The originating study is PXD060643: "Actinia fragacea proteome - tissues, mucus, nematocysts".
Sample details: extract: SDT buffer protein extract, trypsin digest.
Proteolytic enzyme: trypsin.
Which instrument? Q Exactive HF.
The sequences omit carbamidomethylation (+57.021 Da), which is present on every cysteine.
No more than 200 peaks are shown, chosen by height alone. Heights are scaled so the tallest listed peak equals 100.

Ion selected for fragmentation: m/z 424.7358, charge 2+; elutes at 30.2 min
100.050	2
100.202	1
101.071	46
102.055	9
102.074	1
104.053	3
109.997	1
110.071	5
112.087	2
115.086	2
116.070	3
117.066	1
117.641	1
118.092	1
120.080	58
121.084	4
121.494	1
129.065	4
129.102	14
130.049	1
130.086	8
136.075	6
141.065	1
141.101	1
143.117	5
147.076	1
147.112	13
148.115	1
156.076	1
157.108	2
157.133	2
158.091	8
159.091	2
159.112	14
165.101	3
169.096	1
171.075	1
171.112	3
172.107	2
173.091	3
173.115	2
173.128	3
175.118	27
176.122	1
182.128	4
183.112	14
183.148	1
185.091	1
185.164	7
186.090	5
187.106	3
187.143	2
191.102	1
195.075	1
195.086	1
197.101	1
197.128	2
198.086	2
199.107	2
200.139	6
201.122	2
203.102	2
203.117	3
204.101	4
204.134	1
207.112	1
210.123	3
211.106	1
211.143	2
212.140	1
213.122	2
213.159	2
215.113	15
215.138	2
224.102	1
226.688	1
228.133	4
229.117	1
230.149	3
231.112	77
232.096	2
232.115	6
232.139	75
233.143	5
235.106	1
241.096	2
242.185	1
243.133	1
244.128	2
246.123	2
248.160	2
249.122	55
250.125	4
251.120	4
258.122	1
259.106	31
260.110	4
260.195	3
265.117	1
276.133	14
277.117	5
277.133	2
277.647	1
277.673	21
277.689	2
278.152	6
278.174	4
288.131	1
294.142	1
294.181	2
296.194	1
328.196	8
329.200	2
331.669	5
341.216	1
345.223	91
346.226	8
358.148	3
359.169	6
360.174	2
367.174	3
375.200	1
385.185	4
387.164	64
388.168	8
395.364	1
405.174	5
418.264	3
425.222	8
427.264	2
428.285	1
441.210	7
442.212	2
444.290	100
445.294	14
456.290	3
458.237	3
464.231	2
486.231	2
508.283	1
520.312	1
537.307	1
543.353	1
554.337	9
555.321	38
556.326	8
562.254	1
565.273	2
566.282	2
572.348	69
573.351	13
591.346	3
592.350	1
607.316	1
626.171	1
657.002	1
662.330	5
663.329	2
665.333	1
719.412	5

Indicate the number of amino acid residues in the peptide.
7 amino acid residues.

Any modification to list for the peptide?
No modification to report.

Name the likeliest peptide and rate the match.
1. EFQVIGR, probability 0.99

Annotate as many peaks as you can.
101.071: immonium Q; 102.055: a1; 102.074: immonium Q isotope; 112.087: immonium R-NH3; 120.080: immonium F; 121.084: immonium F isotope; 143.117: internal IG-CO; 157.108: y1-H2O; 158.091: y1-NH3; 171.112: internal IG; 175.118: y1; 176.122: y1 isotope; 185.164: internal VI-CO; 200.139: internal QV-CO; 213.159: internal VI; 215.113: y2-NH3; 228.133: internal QV; 232.139: y2; 233.143: y2 isotope; 249.122: a2; 250.125: a2 isotope; 259.106: b2-H2O; 260.110: b2-H2O isotope; 276.133: internal FQ; 277.117: b2; 277.133: internal FQ isotope; 328.196: y3-NH3; 329.200: y3-NH3 isotope; 341.216: internal QVI; 345.223: y3; 346.226: y3 isotope; 375.200: internal FQV; 387.164: b3-H2O; 388.168: b3-H2O isotope; 405.174: b3; 427.264: y4-NH3; 444.290: y4; 445.294: y4 isotope; 486.231: b4-H2O; 555.321: y5-NH3; 556.326: y5-NH3 isotope; 572.348: y5; 573.351: y5 isotope; 719.412: y6

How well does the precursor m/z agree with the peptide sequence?
Calculated m/z 424.7349 implies an error of +2.2 ppm.